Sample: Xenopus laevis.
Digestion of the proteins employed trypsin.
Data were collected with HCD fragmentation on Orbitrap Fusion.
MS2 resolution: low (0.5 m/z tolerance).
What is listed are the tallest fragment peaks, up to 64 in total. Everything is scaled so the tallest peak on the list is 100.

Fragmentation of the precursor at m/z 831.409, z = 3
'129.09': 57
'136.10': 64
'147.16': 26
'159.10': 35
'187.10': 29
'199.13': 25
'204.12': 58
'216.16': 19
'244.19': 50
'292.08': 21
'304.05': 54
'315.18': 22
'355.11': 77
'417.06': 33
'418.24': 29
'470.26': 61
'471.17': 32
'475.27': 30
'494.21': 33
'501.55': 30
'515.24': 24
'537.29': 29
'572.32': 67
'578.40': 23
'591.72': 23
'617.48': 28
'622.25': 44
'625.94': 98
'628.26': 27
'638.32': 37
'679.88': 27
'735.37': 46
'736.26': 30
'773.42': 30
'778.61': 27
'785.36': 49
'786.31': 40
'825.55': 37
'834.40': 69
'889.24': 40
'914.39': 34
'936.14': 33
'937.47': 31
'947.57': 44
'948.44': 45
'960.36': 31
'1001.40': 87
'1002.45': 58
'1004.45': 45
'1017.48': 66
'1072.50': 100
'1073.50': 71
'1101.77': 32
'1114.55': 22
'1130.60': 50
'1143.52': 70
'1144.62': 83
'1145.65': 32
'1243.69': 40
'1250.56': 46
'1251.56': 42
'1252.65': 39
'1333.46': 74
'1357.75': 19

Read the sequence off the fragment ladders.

Charge 3+ and m/z 831.409 put the neutral mass of the precursor at 2491.205 Da.

y series (read from the C-terminus; start 19.018, water plus a proton):
y1 147.16: +128.14 = K/Q
y2 204.12: +56.96 = G
y4 475.27: +271.15 = possibly D + R
y5 638.32: +163.05 = Y
y6 785.36: +147.04 = F
y7 914.39: +129.03 = E
y8 1001.40: +87.01 = S
y9 1072.50: +71.10 = A
y10 1143.52: +71.02 = A
y12 1357.75: +214.23 = possibly D + V, or L/I + T
Between the last y ion and the whole peptide (MH+): 1134.46 = a stretch of undetermined residues

b ladder from the N-terminus, baseline proton = 1.007:
b ion 129.09: +128.08 = possibly K/Q, or A + G
b ion 292.08: +162.99 = Y
b ion 494.21: +202.13 = possibly A + M, or C + V, or D + S, or T + T
b ion 622.25: +128.04 = K/Q
b ion 735.37: +113.12 = L/I
b ion 834.40: +99.03 = V
b ion 947.57: +113.17 = L/I
b ion 1004.45: +56.88 = G
b ion 1250.56: +246.11 = possibly D + M, or F + V, or M(+15.99) + V

Across the two ladders, b 1004.45 to the complement of y 1357.75: 131.02 = M
Across the two ladders, b 1250.56 to the complement of y 1357.75: 115.09 = D
Across the two ladders, b 1250.56 to the complement of y 1143.52: 99.14 = V

That gives {128.08}Y{202.13}(K/Q)LVLGMDVAASEFY{271.15}G(K/Q); these steps do not settle the rest. Read L as L or I.

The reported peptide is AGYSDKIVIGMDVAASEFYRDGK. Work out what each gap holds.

- AG: calculated 128.059, observed 128.08
- SD: calculated 202.059, observed 202.13
- RD: calculated 271.128, observed 271.15
Its calculated mass is 2491.205 Da, and the precursor gives 2491.205.

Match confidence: firm
Fragment annotation: 129.09 b2+; 136.10 Imm-Y; 147.16 y1+; 187.10 y2-NH3+; 204.12 y2+; 292.08 b3+; 475.27 y4+; 494.21 b5+; 501.55 y8++; 572.32 y10++; 622.25 b6+; 625.94 b12++; 638.32 y5+; 735.37 b7+; 773.42 y14++; 785.36 y6+; 825.55 precursor-H2O+++; 834.40 b8+; 914.39 y7+; 936.14 y17++; 947.57 b9+; 1001.40 y8+; 1002.45 y8+ M+1; 1004.45 b10+; 1072.50 y9+; 1073.50 y9+ M+1; 1143.52 y10+; 1250.56 b12+; 1251.56 b12+ M+1; 1357.75 y12+